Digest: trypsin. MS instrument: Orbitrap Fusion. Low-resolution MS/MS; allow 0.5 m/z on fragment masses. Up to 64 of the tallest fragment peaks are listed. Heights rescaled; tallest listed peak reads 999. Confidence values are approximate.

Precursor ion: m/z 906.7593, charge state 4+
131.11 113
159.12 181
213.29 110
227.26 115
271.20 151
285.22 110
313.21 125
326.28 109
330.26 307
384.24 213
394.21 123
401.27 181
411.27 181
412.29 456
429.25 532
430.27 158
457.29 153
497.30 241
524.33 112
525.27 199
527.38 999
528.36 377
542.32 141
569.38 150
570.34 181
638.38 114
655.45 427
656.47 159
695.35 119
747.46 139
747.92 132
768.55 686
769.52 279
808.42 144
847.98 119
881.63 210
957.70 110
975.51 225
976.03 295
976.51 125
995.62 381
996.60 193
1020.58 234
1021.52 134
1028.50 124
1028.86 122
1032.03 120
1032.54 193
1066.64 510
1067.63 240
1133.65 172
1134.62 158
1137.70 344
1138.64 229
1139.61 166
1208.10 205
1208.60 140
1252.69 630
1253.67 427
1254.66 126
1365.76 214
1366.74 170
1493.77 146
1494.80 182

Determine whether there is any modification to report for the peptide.
No, there is none to report.

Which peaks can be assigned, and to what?
y4 430.27, y5 +P 527.38, y7 +LK 768.55, y8 +I 881.63, y9 +N 995.62, y10 +A 1066.64, y11 +A 1137.70, y11++ 569.38, y12 +D 1252.69, y13 +I 1365.76, y15 +GA 1493.77, y15++ 747.46, y21++ 976.03, y22++ +I 1032.03, y25++ +HTL 1208.10, y31+++ 1028.50, b2 +SA 159.12, b4 +GN 330.26, b5 +V 429.25, b6 +I 542.32, y4-H2O 412.29, b4-NH3 313.21, b5-H2O 411.27, b6-H2O 524.33, b6-NH3 525.27, a2 131.11, a5 401.27, b7-NH3 or y6-NH3 638.38, y6 or b7 655.45, y5 M+1 528.36, y7 M+1 769.52, y9 M+1 996.60, y10 M+1 1067.63, y11 M+1 1138.64, y12 M+1 1253.67, y13 M+1 1366.74

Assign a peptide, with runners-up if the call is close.
1. SAGNVILVIDEVHTLIGAGAAEGAIDAANILKPALAR (confidence 0.99)

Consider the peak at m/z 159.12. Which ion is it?
The annotation at m/z 159.12 is b2, which stands for the first 2 residues (SA), charge 1+.

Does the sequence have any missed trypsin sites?
The peptide contains none.

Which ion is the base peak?
At m/z 527.38: y5, corresponding to the last 5 residues (PALAR), charge 1+.